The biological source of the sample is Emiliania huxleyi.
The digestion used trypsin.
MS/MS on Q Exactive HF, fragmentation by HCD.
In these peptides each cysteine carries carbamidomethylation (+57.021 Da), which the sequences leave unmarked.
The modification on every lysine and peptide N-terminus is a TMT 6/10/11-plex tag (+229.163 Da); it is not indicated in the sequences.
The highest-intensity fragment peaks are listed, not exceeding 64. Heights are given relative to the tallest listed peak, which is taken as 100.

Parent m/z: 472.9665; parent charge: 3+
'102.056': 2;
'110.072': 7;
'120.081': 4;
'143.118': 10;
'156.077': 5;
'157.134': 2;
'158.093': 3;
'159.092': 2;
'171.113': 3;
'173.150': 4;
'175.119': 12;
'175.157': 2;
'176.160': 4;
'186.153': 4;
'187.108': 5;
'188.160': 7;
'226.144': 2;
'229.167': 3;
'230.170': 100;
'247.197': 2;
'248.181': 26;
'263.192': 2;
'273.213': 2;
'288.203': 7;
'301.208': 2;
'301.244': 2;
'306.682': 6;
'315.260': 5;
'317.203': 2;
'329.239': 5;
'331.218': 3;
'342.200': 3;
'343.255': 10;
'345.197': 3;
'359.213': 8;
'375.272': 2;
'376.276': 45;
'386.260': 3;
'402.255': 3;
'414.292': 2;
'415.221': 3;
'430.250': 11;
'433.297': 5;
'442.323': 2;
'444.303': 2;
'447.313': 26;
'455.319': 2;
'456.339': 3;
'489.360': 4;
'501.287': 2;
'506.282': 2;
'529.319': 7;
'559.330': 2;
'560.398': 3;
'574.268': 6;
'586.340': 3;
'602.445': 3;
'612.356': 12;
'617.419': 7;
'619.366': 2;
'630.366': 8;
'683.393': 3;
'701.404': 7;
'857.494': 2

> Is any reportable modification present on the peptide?
No modifications to list.

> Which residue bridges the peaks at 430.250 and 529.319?
gap=99.069; residue=valine (V); residue mass=99.068

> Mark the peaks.
y1+ (376.276); y2+ (447.313); y3+ (560.398); y4+ (617.419); b1+ (359.213); b2+ (430.250); b3+ (529.319); b4+ (630.366); b5+ (701.404); b7+ (857.494); b4-H2O+ (612.356); b5-H2O+ (683.393); a1+ (331.218); a2+ (402.255); Imm-E (102.056); whole tag (230.170)

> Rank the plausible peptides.
EAVTAVGLAK (very strong, 99%)

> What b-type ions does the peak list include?
b1, b2, b3, b4, b5 and b7.

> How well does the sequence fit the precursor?
The m/z should be 472.9657 in theory, so the error is +1.6 ppm.